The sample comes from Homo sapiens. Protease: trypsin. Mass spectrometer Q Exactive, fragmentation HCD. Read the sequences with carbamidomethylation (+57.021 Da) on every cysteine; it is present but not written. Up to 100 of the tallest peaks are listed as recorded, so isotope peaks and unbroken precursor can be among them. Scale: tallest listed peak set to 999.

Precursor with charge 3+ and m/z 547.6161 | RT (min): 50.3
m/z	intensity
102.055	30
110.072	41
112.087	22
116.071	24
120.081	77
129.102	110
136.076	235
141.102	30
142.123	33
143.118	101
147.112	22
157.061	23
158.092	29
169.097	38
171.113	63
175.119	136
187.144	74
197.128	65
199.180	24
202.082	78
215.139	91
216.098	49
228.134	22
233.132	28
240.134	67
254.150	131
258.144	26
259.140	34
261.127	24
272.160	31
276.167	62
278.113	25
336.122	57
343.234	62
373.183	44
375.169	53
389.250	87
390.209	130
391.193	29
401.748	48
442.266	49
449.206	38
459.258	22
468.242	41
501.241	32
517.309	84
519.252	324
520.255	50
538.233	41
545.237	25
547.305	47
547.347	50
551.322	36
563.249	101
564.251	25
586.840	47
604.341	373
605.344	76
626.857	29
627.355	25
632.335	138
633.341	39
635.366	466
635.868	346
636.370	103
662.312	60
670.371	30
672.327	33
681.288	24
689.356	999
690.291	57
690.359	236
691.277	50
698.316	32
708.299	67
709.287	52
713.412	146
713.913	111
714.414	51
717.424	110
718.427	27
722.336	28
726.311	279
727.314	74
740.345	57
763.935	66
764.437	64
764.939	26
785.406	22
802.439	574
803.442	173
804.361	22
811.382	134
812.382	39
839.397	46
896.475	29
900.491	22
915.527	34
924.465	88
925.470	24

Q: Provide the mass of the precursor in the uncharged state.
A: M = (m/z − 1.00728) × 3 = 1639.826 Da.

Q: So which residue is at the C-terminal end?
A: Arginine, i.e. R.

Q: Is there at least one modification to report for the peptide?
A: Yes, the peptide carries oxidation on M3.

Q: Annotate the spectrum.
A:
mz,ion
102.055,imm E
112.087,imm R-17
136.076,imm Y
143.118,LG-28 internal
158.092,y1-17
171.113,LG internal
175.119,y1
216.098,NT internal
228.134,IN internal
233.132,M(+15.99)I-28 internal
259.140,y2-17
261.127,M(+15.99)I internal
276.167,y2
278.113,NY internal
336.122,b3
373.183,y3-17
375.169,M(+15.99)IN internal
390.209,y3
449.206,b4
501.241,y4-18
519.252,y4
520.255,y4 13C
538.233,M(+15.99)INY internal
545.237,b5-18
563.249,b5
564.251,b5 13C
632.335,y5
633.341,y5 13C
662.312,b6-64
672.327,y6-17
689.356,y6
690.359,y6 13C
698.316,a6
708.299,b6-18
709.287,b6-17
726.311,b6
727.314,b6 13C
802.439,y7
803.442,y7 13C
839.397,b7
915.527,y8

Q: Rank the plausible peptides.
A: STM(+15.99)INYLLGLENTR
How sure: very strong, 99%